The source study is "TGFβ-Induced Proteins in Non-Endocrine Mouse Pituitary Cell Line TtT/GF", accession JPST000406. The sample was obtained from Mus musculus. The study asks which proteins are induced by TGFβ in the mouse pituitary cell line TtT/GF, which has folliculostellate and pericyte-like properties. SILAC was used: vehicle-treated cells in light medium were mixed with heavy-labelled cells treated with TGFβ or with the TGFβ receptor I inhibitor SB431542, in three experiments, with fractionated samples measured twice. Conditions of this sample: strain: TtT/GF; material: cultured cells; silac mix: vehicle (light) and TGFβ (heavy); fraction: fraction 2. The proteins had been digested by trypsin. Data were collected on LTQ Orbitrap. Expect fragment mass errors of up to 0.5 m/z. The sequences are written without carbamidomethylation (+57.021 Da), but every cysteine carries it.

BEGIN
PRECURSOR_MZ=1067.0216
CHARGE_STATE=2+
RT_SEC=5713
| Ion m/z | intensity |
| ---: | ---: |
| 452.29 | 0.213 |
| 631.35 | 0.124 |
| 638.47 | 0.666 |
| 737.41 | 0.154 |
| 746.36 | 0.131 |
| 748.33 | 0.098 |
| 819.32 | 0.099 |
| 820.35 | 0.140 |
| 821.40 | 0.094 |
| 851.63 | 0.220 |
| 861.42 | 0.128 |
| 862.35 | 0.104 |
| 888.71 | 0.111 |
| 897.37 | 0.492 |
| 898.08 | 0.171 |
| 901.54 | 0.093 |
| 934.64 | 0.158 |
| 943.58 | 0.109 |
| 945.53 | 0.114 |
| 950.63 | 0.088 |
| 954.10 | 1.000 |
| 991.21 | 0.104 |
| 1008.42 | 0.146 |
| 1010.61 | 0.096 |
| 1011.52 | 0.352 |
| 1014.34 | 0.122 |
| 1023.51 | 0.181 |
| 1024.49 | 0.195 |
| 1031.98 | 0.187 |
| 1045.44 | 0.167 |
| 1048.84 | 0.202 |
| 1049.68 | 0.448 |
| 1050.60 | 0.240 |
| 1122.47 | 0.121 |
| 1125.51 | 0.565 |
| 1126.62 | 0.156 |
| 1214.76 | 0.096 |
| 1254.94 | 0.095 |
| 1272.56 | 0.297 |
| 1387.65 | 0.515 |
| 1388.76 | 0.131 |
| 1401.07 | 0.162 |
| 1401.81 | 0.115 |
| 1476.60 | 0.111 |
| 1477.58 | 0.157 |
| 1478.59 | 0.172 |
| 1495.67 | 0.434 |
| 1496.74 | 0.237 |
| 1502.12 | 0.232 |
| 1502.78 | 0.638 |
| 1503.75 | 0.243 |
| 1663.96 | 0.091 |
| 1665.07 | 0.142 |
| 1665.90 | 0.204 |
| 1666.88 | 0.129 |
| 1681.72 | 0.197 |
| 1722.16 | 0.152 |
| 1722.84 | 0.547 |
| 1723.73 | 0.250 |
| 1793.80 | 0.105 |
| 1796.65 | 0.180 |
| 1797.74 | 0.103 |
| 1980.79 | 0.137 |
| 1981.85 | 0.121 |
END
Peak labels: 452.29 -> y4 | 638.47 -> y5 | 737.41 -> y6 | 851.63 -> y7 | 1011.52 -> y8 | 1125.51 -> y9 | 1272.56 -> y10 | 1387.65 -> y11 | 1502.78 -> y12 | 1665.90 -> y13 | 1722.84 -> y14 | 1793.80 -> y15 | 897.37 -> y15++ | 954.10 -> y16++ | 1010.61 -> y17++ | 631.35 -> b6 | 746.36 -> b7 | 861.42 -> b8 | 1008.42 -> b9 | 1122.47 -> b10 | 1495.67 -> b13 | 1681.72 -> b14 | 1796.65 -> b15 | 1980.79 -> b17 | 1477.58 -> b13-H2O | 1478.59 -> b13-NH3 | 1126.62 -> y9 isotope | 1388.76 -> y11 isotope | 1496.74 -> b13 isotope | 1503.75 -> y12 isotope | 1666.88 -> y13 isotope | 1723.73 -> y14 isotope | 1797.74 -> b15 isotope | 1981.85 -> b17 isotope
Peptide: LLLAGYDDFNCNVWDALK(+6)
Estimated confidence: 99%
Mods: a heavy SILAC label on K18; Chemical formula: C91[13C]6H143N23O29S; Theoretical neutral mass: 2132.0344 Da; Explained intensity: 68%; Backbone bonds with an ion: 16 of 17; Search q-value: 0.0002; Source protein: Guanine nucleotide-binding protein G(I)/G(S)/G(T) subunit beta-1 (Gnb1, P62874); Residues whose order the peaks leave open: A16-L17